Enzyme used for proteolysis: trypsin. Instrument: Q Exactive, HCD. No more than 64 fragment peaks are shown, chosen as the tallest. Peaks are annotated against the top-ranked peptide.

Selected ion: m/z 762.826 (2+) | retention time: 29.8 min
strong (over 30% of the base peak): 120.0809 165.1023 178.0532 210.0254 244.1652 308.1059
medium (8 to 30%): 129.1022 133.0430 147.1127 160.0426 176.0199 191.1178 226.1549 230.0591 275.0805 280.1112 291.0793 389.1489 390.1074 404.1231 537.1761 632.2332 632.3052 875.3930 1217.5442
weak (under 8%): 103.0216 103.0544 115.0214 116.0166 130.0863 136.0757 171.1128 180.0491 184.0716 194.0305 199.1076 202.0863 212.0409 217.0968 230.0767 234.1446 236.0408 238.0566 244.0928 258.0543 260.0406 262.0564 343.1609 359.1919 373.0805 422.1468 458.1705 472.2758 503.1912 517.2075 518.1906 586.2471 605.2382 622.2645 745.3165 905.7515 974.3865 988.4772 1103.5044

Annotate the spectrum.
y1 +K at 147.1127 | y2 +P at 244.1652 | y3 +D at 359.1919 | y4 +L at 472.2758 | y5 +C(+57.02) at 632.3052 | y7 +NE at 875.3930 | y8 +I at 988.4772 | y9 +D at 1103.5044 | y10 +N at 1217.5442 | b2 +FC(+57.02) at 308.1059 | b3 +N at 422.1468 | b4 +D at 537.1761 | y1-H2O at 129.1022 | y1-NH3 at 130.0863 | y2-H2O at 226.1549 | a2 at 280.1112 | internal NDI at 343.1609 | internal C(+57.02)LD at 389.1489 | internal C(+57.02)ND at 390.1074 | internal NEC(+57.02) at 404.1231 | internal C(+57.02)NDI at 503.1912 | internal INEC(+57.02) at 517.2075 | internal EC(+57.02)LD at 518.1906 | Imm-F at 120.0809 | Imm-C(cam) at 133.0430

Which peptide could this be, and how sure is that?
FC(+57.02)NDINEC(+57.02)LDPK
Probability: 99%
Lower-ranked matches: n/a